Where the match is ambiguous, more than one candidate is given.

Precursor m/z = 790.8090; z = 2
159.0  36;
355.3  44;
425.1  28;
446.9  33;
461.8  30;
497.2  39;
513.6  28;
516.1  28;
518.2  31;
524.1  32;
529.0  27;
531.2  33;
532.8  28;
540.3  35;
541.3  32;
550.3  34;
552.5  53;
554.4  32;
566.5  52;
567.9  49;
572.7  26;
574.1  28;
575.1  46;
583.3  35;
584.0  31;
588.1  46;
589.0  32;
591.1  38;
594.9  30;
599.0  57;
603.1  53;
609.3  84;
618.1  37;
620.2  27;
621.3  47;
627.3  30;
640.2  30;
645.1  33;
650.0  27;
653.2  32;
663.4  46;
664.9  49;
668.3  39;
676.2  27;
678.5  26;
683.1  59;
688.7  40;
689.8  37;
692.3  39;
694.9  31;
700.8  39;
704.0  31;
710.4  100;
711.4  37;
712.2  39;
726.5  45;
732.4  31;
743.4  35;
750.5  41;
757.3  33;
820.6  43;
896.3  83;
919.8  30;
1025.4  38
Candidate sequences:
1. VDNEEWTGGGGHS[Phospho]R 90%
2. VDNEEWT[Phospho]GGGGHSR 5%
The fragments leave the site open.
Chemical formula: C61H90N21O27P
Monoisotopic mass: 1579.6053 Da
Matched intensity: 10%
Protein match: Secretogranin-1 (Chgb, O35314)
Position in protein: 117-130
Organism: Rattus norvegicus
Neutral mass: 1579.603 Da
Order taken from the database: V1-G8, G9-H12, S13-R14
Matched peaks, assuming the first:
159.0  36 [imm W];
355.3  44 [?];
425.1  28 [?];
446.9  33 [?];
461.8  30 [?];
497.2  39 [?];
513.6  28 [y_10-98^2];
516.1  28 [?];
518.2  31 [?];
524.1  32 [?];
529.0  27 [?];
531.2  33 [?];
532.8  28 [?];
540.3  35 [?];
541.3  32 [?];
550.3  34 [?];
552.5  53 [?];
554.4  32 [?];
566.5  52 [?];
567.9  49 [?];
572.7  26 [?];
574.1  28 [?];
575.1  46 [?];
583.3  35 [?];
584.0  31 [?];
588.1  46 [?];
589.0  32 [?];
591.1  38 [?];
594.9  30 [?];
599.0  57 [?];
603.1  53 [?];
609.3  84 [y_7-98];
618.1  37 [?];
620.2  27 [b_12^2];
621.3  47 [?];
627.3  30 [?];
640.2  30 [?];
645.1  33 [?];
650.0  27 [y_6];
653.2  32 [?];
663.4  46 [?];
664.9  49 [?];
668.3  39 [?];
676.2  27 [?];
678.5  26 [?];
683.1  59 [?];
688.7  40 [?];
689.8  37 [?];
692.3  39 [?];
694.9  31 [?];
700.8  39 [?];
704.0  31 [?];
710.4  100 [?];
711.4  37 [?];
712.2  39 [?];
726.5  45 [?];
732.4  31 [?];
743.4  35 [?];
750.5  41 [?];
757.3  33 [?];
820.6  43 [?];
896.3  83 [?];
919.8  30 [?];
1025.4  38 [y_10-98]

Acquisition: Organism(s): Rattus norvegicus. The study asks how repeated (sustained) morphine exposure alters the endogenous cannabinoid system in the rat ventral tegmental area. Ventral tegmental area tissue from rats given morphine or saline twice daily for five days was compared by label-free proteomics: eight rats, each lane cut into seven gel slices. Conditions of this sample: strain: Sprague Dawley; material: ventral tegmental area tissue; extract: RIPA lysate, SDS-PAGE in-gel trypsin digest. Acquisition was done on Orbitrap Fusion Lumos. MS2 resolution: low (0.5 m/z tolerance).